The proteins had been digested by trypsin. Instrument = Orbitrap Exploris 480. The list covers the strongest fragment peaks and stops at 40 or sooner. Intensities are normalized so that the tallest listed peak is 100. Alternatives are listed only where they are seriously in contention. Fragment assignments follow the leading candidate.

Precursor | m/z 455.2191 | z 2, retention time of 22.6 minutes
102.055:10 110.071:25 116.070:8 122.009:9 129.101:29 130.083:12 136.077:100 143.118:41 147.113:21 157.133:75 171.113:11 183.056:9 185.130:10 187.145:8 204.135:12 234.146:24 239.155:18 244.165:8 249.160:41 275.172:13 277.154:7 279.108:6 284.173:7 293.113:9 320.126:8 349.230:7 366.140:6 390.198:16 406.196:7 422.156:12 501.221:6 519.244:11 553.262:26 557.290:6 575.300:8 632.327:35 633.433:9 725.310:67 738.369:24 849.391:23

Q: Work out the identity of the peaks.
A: 147.113 is y1 +K, 234.146 is y2 +S, 406.196 is y4 +GD, 553.262 is y5 +F, 725.310 is y7 +GD, 185.130 is b2 +AI, 129.101 is y1-18, 157.133 is a2, 320.126 is int. GDF

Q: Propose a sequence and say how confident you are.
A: AIGDFGDSK
Certainty: 0.99
Next best: none

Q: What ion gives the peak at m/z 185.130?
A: The peak at m/z 185.130 belongs to b2, i.e. the first 2 residues (AI), charge 1+.